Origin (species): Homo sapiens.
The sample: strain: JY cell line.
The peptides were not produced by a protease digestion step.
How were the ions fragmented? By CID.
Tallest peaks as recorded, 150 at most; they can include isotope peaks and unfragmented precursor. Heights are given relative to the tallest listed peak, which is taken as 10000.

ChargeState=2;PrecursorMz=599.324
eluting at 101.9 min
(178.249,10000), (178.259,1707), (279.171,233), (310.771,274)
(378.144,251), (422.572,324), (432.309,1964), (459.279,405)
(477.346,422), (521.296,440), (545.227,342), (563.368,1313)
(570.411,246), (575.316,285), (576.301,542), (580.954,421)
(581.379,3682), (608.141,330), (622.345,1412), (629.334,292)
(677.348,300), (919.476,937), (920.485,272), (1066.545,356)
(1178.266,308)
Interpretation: ALIDYTLEFL
ID confidence: 90%
Modified residues: none; Molecular formula: C58H88N10O17; Bond coverage: 4 of 9; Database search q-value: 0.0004; Protein: Translation initiation factor eIF2B subunit epsilon (EIF2B5, Q13144); Protein's organism: Homo sapiens; Order not fixed by the main ion series: A1-Y5, L7-E8
Peak annotations:
y2	279.171
y4	521.296
y5	622.345
b5	576.301
b6	677.348
b8	919.476
b9	1066.545
b8 M+1	920.485